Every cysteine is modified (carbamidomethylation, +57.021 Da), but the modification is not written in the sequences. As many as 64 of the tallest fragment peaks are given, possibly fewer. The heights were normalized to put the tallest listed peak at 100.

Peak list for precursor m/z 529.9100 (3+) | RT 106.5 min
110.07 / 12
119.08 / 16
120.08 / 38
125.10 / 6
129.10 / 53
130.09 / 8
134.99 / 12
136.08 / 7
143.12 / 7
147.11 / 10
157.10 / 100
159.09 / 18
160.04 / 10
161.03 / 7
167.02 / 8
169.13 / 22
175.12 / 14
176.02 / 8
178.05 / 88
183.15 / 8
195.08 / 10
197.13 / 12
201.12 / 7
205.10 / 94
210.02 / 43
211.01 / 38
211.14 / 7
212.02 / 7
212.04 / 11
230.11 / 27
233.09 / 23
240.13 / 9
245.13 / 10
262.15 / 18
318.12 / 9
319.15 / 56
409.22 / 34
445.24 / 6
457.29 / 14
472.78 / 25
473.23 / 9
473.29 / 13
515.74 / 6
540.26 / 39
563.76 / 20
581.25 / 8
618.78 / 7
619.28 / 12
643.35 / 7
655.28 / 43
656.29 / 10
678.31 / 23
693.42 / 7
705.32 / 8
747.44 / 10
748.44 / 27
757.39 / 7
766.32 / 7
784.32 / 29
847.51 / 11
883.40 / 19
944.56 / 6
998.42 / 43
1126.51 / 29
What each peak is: 120.08: imm F, 175.12: y1, 205.10: a2, 233.09: b2, 245.13: y2-NH3, 262.15: y2, 409.22: y3, 473.23: int TQKD, 540.26: y4, 563.76: y9++, 581.25: b10-H2O++, 618.78: y10-H2O++, 655.28: y5, 678.31: y11++, 705.32: b6, 766.32: y6-H2O, 784.32: y6, 883.40: y7, 998.42: y8, 1126.51: y9
Potential peptides: {"TMTQKDVEDMFSR": "99%"}
Modifications: none | Chemical formula: C65H106N18O24S2 | Calculated mass: 1586.7069 Da | Intensity explained: 39% | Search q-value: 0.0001 | Neutral mass: 1586.708 Da | Order not shown by the fragments: T1-M2, T3-Q4

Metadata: Species in the dataset: Homo sapiens and Mus musculus. Proteins were digested with trypsin. Recorded on Q Exactive.